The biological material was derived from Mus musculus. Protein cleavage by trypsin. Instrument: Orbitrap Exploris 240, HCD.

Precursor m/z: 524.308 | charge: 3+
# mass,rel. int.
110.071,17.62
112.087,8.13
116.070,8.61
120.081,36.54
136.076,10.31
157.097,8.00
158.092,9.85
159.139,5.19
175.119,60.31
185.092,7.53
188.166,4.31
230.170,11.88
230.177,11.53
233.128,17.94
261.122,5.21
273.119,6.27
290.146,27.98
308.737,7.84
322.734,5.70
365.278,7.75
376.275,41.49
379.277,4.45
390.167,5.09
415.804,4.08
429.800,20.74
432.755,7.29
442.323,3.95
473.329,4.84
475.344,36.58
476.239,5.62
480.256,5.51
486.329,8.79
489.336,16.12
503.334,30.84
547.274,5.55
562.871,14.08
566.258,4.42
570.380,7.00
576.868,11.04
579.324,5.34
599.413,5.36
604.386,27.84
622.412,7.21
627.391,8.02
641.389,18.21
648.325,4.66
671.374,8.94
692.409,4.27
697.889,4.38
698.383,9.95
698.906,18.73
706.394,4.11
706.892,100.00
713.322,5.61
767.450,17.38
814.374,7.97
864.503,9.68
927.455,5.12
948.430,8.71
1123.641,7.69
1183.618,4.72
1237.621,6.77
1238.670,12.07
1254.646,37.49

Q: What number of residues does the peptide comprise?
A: 9 residues long.

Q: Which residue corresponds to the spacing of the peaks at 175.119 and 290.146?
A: gap=115.027; residue=aspartate (D); residue mass=115.027

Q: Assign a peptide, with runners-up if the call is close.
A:
* [+229.1629]-GK[+229.1629]ITFFEDR | 90%

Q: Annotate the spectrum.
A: imm R-NH3 (112.087), imm F (120.081), y1-NH3 (158.092), y1 (175.119), intact tag (230.170), y2-NH3 (273.119), y2 (290.146), b2^2 (322.734), b3^2 (379.277), b4^2 (429.800), b5^2 (503.334), y4 (566.258), b6^2 (576.868), b7^2 (641.389), b8^2 (698.906), y5 (713.322), y6 (814.374), y7 (927.455)